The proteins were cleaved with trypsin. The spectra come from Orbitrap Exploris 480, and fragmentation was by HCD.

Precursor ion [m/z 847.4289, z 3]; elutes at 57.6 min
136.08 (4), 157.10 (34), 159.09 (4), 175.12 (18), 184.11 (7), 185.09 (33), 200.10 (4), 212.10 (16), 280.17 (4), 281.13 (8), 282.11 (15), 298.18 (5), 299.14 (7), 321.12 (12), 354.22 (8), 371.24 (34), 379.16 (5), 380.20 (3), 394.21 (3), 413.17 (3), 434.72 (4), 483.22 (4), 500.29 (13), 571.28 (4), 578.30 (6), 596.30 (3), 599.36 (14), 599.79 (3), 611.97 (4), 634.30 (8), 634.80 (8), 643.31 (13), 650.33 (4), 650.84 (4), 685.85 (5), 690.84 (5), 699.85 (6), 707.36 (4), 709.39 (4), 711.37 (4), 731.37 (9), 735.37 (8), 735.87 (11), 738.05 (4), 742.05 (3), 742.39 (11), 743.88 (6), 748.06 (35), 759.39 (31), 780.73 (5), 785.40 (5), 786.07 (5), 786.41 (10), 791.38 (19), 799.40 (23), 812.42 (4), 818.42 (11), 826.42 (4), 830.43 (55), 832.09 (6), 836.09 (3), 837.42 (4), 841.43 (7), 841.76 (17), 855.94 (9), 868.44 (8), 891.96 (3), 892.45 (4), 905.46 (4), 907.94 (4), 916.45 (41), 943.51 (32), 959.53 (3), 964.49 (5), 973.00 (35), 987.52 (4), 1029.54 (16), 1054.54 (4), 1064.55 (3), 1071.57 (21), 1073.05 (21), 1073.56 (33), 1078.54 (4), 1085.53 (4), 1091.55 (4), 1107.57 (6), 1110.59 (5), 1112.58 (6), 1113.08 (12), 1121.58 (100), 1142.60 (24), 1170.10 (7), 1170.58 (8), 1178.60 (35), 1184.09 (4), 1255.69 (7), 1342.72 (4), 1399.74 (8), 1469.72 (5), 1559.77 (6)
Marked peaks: no assignments
First choice: no peptide assigned